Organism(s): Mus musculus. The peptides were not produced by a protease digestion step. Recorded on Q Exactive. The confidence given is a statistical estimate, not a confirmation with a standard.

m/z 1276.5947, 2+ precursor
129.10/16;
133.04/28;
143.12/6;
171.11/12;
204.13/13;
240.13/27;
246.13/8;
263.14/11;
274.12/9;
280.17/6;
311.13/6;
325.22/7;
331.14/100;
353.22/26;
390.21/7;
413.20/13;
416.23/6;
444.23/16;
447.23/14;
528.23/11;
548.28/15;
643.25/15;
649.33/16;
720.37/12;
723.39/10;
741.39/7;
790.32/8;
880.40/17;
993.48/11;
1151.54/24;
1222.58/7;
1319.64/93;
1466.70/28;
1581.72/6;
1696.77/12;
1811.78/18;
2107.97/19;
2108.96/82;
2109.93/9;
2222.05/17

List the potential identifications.
AVC[Carbamidomethyl]LPTVDDDFPAGTLC[Carbamidomethyl]ATTGWGK (prob. 99%)

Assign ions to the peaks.
* 129.10 = y1-H2O
* 133.04 = immonium C(cam)
* 143.12 = a2
* 171.11 = b2
* 204.13 = y2
* 246.13 = int(C[Carbamidomethyl]L-CO)
* 274.12 = int(C[Carbamidomethyl]L)
* 331.14 = b3
* 390.21 = y3
* 413.20 = int(PTVD)
* 416.23 = a4
* 444.23 = b4
* 447.23 = y4
* 528.23 = int(PTVDD)
* 548.28 = y5
* 643.25 = int(PTVDDD)
* 649.33 = y6
* 720.37 = y7
* 723.39 = b7-H2O
* 741.39 = b7
* 880.40 = y8
* 993.48 = y9
* 1151.54 = y11
* 1222.58 = y12
* 1319.64 = y13
* 1466.70 = y14
* 1581.72 = y15
* 1696.77 = y16
* 1811.78 = y17
* 2108.96 = y20
* 2222.05 = y21

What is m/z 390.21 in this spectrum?
m/z 390.21 is due to y3, that is, the last 3 residues (WGK), charge 1+.

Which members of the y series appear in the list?
y2, y3, y4, y5, y6, y7, y8, y9, y11, y12, y13, y14, y15, y16, y17, y20 and y21.